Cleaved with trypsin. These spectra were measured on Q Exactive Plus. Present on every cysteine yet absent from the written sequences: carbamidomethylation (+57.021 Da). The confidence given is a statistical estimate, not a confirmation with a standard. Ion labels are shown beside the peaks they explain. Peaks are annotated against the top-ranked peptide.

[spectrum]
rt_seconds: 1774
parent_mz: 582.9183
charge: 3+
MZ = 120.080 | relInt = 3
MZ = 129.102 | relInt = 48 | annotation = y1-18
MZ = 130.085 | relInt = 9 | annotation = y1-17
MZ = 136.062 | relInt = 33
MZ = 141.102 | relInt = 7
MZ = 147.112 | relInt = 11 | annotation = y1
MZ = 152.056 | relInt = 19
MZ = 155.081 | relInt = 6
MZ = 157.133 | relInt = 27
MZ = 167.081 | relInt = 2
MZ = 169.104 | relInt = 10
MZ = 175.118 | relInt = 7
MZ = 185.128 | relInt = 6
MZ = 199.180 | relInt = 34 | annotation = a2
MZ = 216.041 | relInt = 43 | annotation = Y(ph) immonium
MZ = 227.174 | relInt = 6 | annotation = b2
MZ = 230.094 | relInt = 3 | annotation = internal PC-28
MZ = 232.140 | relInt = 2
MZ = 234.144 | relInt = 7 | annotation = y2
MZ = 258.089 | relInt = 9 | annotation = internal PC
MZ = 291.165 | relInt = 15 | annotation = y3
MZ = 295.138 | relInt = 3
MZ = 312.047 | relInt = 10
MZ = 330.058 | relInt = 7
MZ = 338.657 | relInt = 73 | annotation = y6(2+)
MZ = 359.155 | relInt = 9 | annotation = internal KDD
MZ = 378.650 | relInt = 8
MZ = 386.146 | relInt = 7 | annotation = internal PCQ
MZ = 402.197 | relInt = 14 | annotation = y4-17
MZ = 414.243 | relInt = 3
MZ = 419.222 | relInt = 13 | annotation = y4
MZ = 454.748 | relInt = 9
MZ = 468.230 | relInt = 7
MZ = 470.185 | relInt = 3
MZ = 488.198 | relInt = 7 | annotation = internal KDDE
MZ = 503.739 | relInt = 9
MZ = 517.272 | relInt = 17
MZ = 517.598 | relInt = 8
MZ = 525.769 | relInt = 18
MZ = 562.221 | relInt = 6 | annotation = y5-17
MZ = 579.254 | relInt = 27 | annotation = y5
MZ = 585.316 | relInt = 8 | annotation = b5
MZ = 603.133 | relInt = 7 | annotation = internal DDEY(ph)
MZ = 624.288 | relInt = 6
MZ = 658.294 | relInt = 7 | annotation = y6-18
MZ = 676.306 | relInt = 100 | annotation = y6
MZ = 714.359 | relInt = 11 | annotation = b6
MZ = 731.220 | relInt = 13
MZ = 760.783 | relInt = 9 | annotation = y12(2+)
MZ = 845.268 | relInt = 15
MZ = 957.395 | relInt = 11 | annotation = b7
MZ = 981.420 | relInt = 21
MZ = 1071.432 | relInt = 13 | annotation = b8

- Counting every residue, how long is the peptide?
  Number of residues: 14.

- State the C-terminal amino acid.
  K, lysine.

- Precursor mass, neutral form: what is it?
  That works out to 1745.733 Da: (m/z − 1.00728) × 3.

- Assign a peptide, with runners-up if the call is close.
  1. LIKDDEY(ph)NPCQGSK	near certain, 99%